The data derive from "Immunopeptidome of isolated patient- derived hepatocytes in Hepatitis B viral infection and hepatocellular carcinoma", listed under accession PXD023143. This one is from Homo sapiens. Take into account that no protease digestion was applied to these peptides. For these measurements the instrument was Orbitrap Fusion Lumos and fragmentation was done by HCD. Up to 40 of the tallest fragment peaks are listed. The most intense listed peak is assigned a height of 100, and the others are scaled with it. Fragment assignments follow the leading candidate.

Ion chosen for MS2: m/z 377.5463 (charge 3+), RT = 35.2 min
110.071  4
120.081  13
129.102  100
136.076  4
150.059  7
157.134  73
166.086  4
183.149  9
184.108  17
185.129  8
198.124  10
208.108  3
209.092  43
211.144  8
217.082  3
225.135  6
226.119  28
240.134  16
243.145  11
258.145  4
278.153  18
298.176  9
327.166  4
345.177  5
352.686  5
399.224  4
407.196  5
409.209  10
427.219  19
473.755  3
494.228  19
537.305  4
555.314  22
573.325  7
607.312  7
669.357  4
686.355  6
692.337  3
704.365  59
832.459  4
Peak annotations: y(1) (150.06); y(2) (278.15); y(3) (407.20); y(4) (494.23); y(5) (607.31); y(6) (704.37); y(6)^2 (352.69); y(7) (832.46); y(8)^2 (473.76); b(2) (185.13); y(6)-18 (686.36); a(2) (157.13); int. PLS (298.18); int. SEK-18 (327.17); int. SEK (345.18); int. PLSE (427.22); int. PLSEK (555.31)
Best candidate: AINKPLSEKM (prob. 99%)
Mods: none | Matched intensity: 46% | Cleavages seen: 8 of 9 | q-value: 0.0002 | Protein match: Cytochrome P450 1A2 (CYP1A2, P05177) | Organism: Homo sapiens | Measured neutral mass: 1129.617 Da | Order not shown by the fragments: A1-I2